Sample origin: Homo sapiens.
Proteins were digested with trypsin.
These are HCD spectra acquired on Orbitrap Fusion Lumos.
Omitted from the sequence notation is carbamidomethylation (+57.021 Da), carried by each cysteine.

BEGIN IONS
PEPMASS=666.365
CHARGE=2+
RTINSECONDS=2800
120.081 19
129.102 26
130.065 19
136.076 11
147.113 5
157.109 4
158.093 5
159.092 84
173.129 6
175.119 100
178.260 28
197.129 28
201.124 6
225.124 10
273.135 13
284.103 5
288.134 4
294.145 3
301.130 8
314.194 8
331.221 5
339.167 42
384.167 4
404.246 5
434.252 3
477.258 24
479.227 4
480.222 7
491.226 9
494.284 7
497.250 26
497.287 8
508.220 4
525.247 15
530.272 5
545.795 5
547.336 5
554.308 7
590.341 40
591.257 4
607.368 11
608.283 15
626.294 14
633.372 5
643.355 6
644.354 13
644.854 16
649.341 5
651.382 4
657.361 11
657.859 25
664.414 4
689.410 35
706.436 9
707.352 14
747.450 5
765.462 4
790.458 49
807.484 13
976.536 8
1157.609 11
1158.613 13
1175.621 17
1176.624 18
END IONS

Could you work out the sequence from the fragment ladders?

With m/z 666.365 and charge 2+, the precursor has a neutral mass of 1330.715 Da.

y ions: C-terminus first, starting mass water plus a proton (19.018):
y1 175.119: +156.101 = R
y2 331.221: +156.102 = R
y3 494.284: +163.063 = Y
y4 607.368: +113.084 = L/I
y5 706.436: +99.068 = V
y6 807.484: +101.048 = T
From the final y ion to the full peptide (MH+): 524.24 = unidentified residues

Start at 1.007 (a proton) and follow the b series from the N-terminus:
b ion 225.124: +224.117 = unidentified residues
b ion 339.167: +114.043 = N
b ion 525.247: +186.080 = W
b ion 626.294: +101.047 = T
b ion 1157.609: +531.315 = unidentified residues
Whole peptide (MH+, less water) minus the last b ion: 156.10 = R

These steps get as far as (224.117 Da)NWTVLYRR, leaving the gaps open. L stands for leucine or isoleucine, which have the same mass.

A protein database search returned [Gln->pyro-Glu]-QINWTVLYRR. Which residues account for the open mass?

The gap of 224.117 is [Gln->pyro-Glu]-QI, calculated 224.116.
Calculated mass 1330.715 Da; observed 1330.715 Da.

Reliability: confident
Matched peaks:
175.119: y1
331.221: y2
494.284: y3
607.368: y4
706.436: y5
807.484: y6
404.246: y6(2+)
497.287: y7(2+)
554.308: y8(2+)
225.124: b2
339.167: b3
525.247: b4
626.294: b5
1157.609: b9
157.109: y1-H2O
158.093: y1-NH3
314.194: y2-NH3
477.258: y3-NH3
590.341: y4-NH3
689.410: y5-NH3
790.458: y6-NH3
976.536: y7-NH3
545.795: y8-NH3(2+)
508.220: b4-NH3
608.283: b5-H2O
707.352: b6-H2O
197.129: a2
497.250: a4
657.361: p-H2O(2+)
657.859: p-NH3(2+)
173.129: internal TV-CO
201.124: internal TV
273.135: internal NW-CO
288.134: internal WT
301.130: internal NW
136.076: imm(Y)
159.092: imm(W)
1158.613: b9 iso1